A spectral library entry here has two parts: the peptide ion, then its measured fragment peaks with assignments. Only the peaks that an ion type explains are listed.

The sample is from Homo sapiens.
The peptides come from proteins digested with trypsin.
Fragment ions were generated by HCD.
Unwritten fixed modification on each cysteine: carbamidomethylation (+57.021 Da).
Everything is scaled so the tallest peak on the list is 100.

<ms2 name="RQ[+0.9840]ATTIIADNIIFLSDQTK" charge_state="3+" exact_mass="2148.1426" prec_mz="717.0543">
<peaks>
  <ion mz="147.113" intensity="7" annotation="y1"/>
  <ion mz="230.077" intensity="8" annotation="int DN"/>
  <ion mz="233.164" intensity="11" annotation="int IF-CO"/>
  <ion mz="248.160" intensity="8" annotation="y2"/>
  <ion mz="261.159" intensity="12" annotation="int IF"/>
  <ion mz="300.155" intensity="7" annotation="int IAD"/>
  <ion mz="301.114" intensity="19" annotation="int ADN"/>
  <ion mz="358.207" intensity="7" annotation="y3-H2O"/>
  <ion mz="359.192" intensity="7" annotation="y3-NH3"/>
  <ion mz="376.218" intensity="8" annotation="y3"/>
  <ion mz="393.228" intensity="16" annotation="b7++"/>
  <ion mz="414.201" intensity="10" annotation="int IADN"/>
  <ion mz="428.747" intensity="12" annotation="b8++"/>
  <ion mz="491.245" intensity="14" annotation="y4"/>
  <ion mz="543.285" intensity="16" annotation="b10++"/>
  <ion mz="559.283" intensity="16" annotation="b5"/>
  <ion mz="578.275" intensity="47" annotation="y5"/>
  <ion mz="599.826" intensity="36" annotation="b11++"/>
  <ion mz="672.368" intensity="68" annotation="b6"/>
  <ion mz="691.362" intensity="48" annotation="y6"/>
  <ion mz="757.456" intensity="9" annotation="a7"/>
  <ion mz="785.454" intensity="48" annotation="b7"/>
  <ion mz="820.419" intensity="7" annotation="y7-H2O"/>
  <ion mz="838.430" intensity="100" annotation="y7"/>
  <ion mz="856.490" intensity="17" annotation="b8"/>
  <ion mz="951.511" intensity="99" annotation="y8"/>
  <ion mz="971.518" intensity="41" annotation="b9"/>
  <ion mz="1064.593" intensity="10" annotation="y9"/>
  <ion mz="1085.559" intensity="88" annotation="b10"/>
  <ion mz="1170.643" intensity="12" annotation="a11"/>
  <ion mz="1198.644" intensity="26" annotation="b11"/>
  <ion mz="1364.698" intensity="7" annotation="y12"/>
</peaks>
</ms2>
Confidence in the match: secure

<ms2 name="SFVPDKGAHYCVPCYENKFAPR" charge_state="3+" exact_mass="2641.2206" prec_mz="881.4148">
<peaks>
  <ion mz="175.119" intensity="3" annotation="y1"/>
  <ion mz="207.113" intensity="40" annotation="a2"/>
  <ion mz="235.108" intensity="100" annotation="b2"/>
  <ion mz="258.091" intensity="4" annotation="int PC"/>
  <ion mz="272.173" intensity="3" annotation="y2"/>
  <ion mz="334.176" intensity="19" annotation="b3"/>
  <ion mz="341.182" intensity="10" annotation="int PDK"/>
  <ion mz="343.210" intensity="5" annotation="y3"/>
  <ion mz="470.240" intensity="5" annotation="b9++"/>
  <ion mz="473.255" intensity="5" annotation="y4-NH3"/>
  <ion mz="490.279" intensity="4" annotation="y4"/>
  <ion mz="551.771" intensity="2" annotation="b10++"/>
  <ion mz="606.300" intensity="3" annotation="int PDKGAH"/>
  <ion mz="631.786" intensity="20" annotation="b11++"/>
  <ion mz="641.306" intensity="48" annotation="y10++"/>
  <ion mz="681.319" intensity="18" annotation="b12++"/>
  <ion mz="732.413" intensity="5" annotation="y6"/>
  <ion mz="770.359" intensity="46" annotation="y19+++"/>
  <ion mz="803.378" intensity="7" annotation="y20+++"/>
  <ion mz="803.714" intensity="18" annotation="y20+++ 13C"/>
  <ion mz="861.454" intensity="4" annotation="y7"/>
  <ion mz="875.740" intensity="3" annotation="parent-NH3+++"/>
  <ion mz="920.914" intensity="5" annotation="y14++"/>
  <ion mz="939.464" intensity="4" annotation="b9"/>
  <ion mz="984.950" intensity="10" annotation="y16++"/>
  <ion mz="1024.522" intensity="6" annotation="y8"/>
  <ion mz="1048.993" intensity="12" annotation="y17++"/>
  <ion mz="1106.507" intensity="4" annotation="y18++"/>
  <ion mz="1146.026" intensity="2" annotation="y19-H2O++"/>
  <ion mz="1146.522" intensity="5" annotation="y19-NH3++"/>
  <ion mz="1155.034" intensity="65" annotation="y19++"/>
  <ion mz="1184.549" intensity="5" annotation="y9"/>
  <ion mz="1262.560" intensity="4" annotation="b11"/>
  <ion mz="1281.606" intensity="56" annotation="y10"/>
  <ion mz="1361.643" intensity="8" annotation="b12"/>
  <ion mz="1380.667" intensity="5" annotation="y11"/>
  <ion mz="1540.697" intensity="4" annotation="y12"/>
</peaks>
</ms2>
Confidence in the match: secure

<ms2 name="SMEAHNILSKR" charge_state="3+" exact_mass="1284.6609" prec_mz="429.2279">
<peaks>
  <ion mz="102.055" intensity="12" annotation="E immonium"/>
  <ion mz="104.053" intensity="17" annotation="M immonium"/>
  <ion mz="110.072" intensity="57" annotation="H immonium"/>
  <ion mz="112.087" intensity="6" annotation="R-NH3 immonium"/>
  <ion mz="158.093" intensity="6" annotation="y1-NH3"/>
  <ion mz="175.119" intensity="54" annotation="y1"/>
  <ion mz="191.085" intensity="100" annotation="a2"/>
  <ion mz="209.103" intensity="14" annotation="int AH"/>
  <ion mz="219.080" intensity="26" annotation="b2"/>
  <ion mz="252.109" intensity="8" annotation="int HN"/>
  <ion mz="303.214" intensity="11" annotation="y2"/>
  <ion mz="320.136" intensity="11" annotation="int EAH-H2O"/>
  <ion mz="338.146" intensity="16" annotation="int EAH"/>
  <ion mz="390.247" intensity="38" annotation="y3"/>
  <ion mz="400.219" intensity="6" annotation="y10+++"/>
  <ion mz="425.749" intensity="9" annotation="y7-NH3++"/>
  <ion mz="434.262" intensity="61" annotation="y7++"/>
  <ion mz="452.190" intensity="9" annotation="int EAHN"/>
  <ion mz="469.781" intensity="39" annotation="y8++"/>
  <ion mz="503.331" intensity="42" annotation="y4"/>
  <ion mz="525.297" intensity="57" annotation="y9-H2O++"/>
  <ion mz="534.302" intensity="86" annotation="y9++"/>
  <ion mz="599.823" intensity="26" annotation="y10++"/>
  <ion mz="616.415" intensity="20" annotation="y5"/>
  <ion mz="670.262" intensity="6" annotation="b6"/>
  <ion mz="730.458" intensity="45" annotation="y6"/>
</peaks>
</ms2>
Confidence in the match: secure